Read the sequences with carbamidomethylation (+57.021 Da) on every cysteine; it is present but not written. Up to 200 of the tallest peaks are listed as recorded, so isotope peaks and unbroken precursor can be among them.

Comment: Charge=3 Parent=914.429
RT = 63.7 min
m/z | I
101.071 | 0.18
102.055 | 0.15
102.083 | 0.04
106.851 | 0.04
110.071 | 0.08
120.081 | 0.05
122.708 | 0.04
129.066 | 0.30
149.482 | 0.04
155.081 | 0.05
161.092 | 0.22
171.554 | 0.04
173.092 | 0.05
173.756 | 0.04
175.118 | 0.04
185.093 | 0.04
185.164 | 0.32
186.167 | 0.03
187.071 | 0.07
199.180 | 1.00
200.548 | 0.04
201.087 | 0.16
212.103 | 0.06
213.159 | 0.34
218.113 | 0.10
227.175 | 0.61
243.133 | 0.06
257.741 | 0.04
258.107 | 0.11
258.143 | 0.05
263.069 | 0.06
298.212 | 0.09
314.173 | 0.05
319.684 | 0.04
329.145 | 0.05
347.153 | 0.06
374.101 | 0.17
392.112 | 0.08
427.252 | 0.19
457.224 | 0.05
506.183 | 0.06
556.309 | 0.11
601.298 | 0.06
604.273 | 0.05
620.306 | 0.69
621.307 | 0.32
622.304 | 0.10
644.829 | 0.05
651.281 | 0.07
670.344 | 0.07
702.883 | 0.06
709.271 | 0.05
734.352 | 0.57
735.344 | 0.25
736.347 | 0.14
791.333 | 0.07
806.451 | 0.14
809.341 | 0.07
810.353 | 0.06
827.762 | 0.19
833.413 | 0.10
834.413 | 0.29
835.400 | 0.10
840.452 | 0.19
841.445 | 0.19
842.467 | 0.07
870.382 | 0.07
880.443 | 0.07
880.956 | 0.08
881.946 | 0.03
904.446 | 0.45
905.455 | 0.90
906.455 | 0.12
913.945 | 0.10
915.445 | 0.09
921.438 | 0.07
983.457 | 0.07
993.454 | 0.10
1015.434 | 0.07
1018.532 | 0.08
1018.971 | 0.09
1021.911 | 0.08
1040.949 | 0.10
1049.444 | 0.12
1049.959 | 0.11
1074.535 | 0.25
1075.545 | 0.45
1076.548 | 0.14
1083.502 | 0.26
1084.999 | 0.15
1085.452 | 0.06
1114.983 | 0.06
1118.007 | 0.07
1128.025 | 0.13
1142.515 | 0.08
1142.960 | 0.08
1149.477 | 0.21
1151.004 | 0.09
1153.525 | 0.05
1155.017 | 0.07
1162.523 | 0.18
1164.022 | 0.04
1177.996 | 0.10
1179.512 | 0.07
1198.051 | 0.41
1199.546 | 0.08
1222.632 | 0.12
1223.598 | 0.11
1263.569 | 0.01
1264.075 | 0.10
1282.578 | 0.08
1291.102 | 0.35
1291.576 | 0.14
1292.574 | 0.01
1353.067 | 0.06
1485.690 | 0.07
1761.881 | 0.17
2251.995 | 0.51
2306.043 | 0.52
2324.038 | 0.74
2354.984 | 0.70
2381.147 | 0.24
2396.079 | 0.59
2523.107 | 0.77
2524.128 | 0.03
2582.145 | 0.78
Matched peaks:
161.092: y2
218.113: y3
347.153: y4
993.454: y19^2+
227.175: b2
298.212: b3
427.252: b4
983.457: b17^2+
1018.971: b18^2+
1083.502: b19^2+
2324.038: b21
1162.523: b21^2+
1198.051: b22^2+
1291.102: b24^2+
329.145: y4-18
1149.477: y22-17^2+
1118.007: b20-18^2+
2306.043: b21-18
1153.525: b21-18^2+
1282.578: b24-17^2+
199.180: a2
258.107: int(AEG)
102.055: Imm-E
110.071: Imm-H
Proposed sequence: ILAELDTDRIEVENCGHAESAAEGAA
Conf.: 90%
Modifications: only the fixed ones
Chemical formula: C112H181N33O45S
Calculated monoisotopic mass: 2740.2610 Da
Share of listed intensity explained: 27%
Cleavages seen: 11 of 25
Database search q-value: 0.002
Residues the ladder does not order: L5-T7, D8-H17, S20-A21

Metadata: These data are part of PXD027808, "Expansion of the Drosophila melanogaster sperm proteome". Taxon: Drosophila melanogaster. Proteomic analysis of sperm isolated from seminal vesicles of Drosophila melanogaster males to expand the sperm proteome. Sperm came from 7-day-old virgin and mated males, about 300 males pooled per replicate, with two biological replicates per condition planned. Experimental condition: strain: w1118; material: sperm from seminal vesicles; time: 7 days old; medium: cornmeal medium. Peptides were generated by digestion with trypsin. The instrument used was Q Exactive.